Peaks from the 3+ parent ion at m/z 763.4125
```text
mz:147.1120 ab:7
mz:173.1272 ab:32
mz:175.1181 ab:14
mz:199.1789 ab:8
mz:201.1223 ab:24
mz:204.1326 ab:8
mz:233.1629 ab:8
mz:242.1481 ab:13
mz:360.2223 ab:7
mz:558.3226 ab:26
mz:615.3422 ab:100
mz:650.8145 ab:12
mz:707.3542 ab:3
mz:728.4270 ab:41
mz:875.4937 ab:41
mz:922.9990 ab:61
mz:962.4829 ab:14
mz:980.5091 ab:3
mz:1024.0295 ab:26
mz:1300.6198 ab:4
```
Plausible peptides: {"AGLSDPNRPTGSFLFLGPTGVGK": "tentative", "AGISDPNRPTGSFLFLGPTGVGK": "doubtful"}
Observed mass: 2287.216 Da
Labelled peaks (first sequence): {"y1": 147.1120, "y2": 204.1326, "y4": 360.2223, "y6": 558.3226, "y7": 615.3422, "y8": 728.4270, "y9": 875.4937, "y18++": 922.9990, "y19++": 980.5091, "y20++": 1024.0295, "b3": 242.1481, "b13": 1300.6198, "b13++": 650.8145, "b14++": 707.3542, "internal LS-CO": 173.1272, "internal LS": 201.1223}

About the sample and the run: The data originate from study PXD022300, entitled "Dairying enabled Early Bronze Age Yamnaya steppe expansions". The sample: organism: Homo sapiens; material: dental calculus (ancient). The proteins were cleaved with trypsin. Instrument for these spectra: Q Exactive HF.